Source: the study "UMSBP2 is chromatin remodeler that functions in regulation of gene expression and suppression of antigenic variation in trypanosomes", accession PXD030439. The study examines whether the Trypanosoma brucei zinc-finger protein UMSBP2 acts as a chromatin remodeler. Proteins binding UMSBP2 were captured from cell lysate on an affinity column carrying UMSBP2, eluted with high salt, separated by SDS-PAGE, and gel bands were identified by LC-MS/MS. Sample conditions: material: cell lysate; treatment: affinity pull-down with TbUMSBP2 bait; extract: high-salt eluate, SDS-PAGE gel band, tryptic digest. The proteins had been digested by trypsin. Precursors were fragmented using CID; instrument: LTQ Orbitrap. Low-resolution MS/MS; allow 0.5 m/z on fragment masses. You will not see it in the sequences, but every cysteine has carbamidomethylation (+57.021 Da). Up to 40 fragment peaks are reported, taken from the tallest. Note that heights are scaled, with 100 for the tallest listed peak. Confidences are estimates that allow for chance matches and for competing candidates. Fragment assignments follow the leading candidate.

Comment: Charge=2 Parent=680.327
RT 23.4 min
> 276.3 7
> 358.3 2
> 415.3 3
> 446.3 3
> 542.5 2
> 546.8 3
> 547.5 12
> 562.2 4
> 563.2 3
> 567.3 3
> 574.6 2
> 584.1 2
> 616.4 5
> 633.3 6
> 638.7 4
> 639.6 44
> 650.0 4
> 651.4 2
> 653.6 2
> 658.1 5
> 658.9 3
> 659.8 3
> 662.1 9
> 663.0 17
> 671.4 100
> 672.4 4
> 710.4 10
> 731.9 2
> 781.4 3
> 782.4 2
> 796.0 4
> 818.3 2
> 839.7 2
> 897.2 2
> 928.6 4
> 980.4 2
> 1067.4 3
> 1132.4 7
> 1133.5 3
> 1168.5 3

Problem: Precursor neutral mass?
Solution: Take the m/z, subtract 1.00728, multiply what remains by 2, and you get 1358.639 Da.

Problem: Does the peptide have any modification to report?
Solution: Yes - oxidation on M4 and oxidation on M5.

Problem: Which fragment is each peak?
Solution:
- y2+, 276.3
- y4+, 446.3
- y5+, 547.5
- y6+, 710.4
- y7+, 781.4
- y8+, 928.6
- y11++, 616.4
- b4-NH3+, 415.3
- b5-NH3+, 562.2
- b6-NH3+, 633.3
- b10-NH3+, 1067.4
- b11-NH3+, 1168.5
- parent-H2O++, 671.4

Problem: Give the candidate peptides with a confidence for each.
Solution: QVGM(ox)M(ox)AYTGLTR (99%)

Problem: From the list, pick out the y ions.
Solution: y2, y4, y5, y6, y7, y8 and y11.

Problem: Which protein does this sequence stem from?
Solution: aspartate transaminase (Tb11.02.2740, Q385Q9), residues 335 to 346.

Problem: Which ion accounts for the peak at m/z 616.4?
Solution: m/z 616.4 is labelled y11++, which refers to the last 11 residues (VGMMAYTGLTR), charge 2+.

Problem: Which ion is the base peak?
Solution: m/z: 671.4 | Ion: parent-H2O++ | Description: the whole peptide after loss of water